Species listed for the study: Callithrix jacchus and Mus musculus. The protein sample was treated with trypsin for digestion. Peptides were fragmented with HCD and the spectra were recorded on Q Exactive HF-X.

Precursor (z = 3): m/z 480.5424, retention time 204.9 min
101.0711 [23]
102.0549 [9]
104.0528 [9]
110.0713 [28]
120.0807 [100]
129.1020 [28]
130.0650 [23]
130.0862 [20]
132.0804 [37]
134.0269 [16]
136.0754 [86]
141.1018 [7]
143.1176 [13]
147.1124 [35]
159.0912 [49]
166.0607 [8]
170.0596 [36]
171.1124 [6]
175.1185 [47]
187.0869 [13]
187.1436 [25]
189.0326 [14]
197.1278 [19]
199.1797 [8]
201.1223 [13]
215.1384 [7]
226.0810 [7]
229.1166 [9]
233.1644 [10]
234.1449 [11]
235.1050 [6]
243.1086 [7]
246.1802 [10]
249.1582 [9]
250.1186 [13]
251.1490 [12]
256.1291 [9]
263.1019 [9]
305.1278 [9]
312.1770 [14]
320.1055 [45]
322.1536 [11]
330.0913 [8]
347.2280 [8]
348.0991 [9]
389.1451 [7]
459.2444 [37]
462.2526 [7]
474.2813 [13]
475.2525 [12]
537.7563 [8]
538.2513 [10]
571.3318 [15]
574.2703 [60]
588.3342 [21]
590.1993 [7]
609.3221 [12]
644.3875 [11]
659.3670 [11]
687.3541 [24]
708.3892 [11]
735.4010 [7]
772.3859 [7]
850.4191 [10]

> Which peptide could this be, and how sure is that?
C[Carboxymethyl]WQNYLDFHR (near certain)

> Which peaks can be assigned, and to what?
- 101.0711: immonium Q
- 110.0713: immonium H
- 120.0807: immonium F
- 134.0269: a1
- 136.0754: immonium Y
- 159.0912: immonium W
- 175.1185: y1
- 201.1223: internal-LD-CO
- 229.1166: internal-LD
- 235.1050: internal-DF-CO
- 243.1086: internal-QN
- 263.1019: internal-DF
- 312.1770: y2
- 320.1055: a2
- 330.0913: b2-H2O
- 348.0991: b2
- 459.2444: y3
- 537.7563: y8-H2O 2+
- 538.2513: y8-NH3 2+
- 574.2703: y4
- 590.1993: b4
- 687.3541: y5
- 850.4191: y6

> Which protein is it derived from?
Cytochrome c oxidase subunit 6B1 (Cox6b1, P56391, Mus musculus), residues 30 to 39 (shared; other genes: 3).

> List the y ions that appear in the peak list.
y1, y2, y3, y4, y5 and y6.

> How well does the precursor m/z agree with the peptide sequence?
theoretical_mz=480.5435; error=-2.4 ppm.

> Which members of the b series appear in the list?
b2 and b4.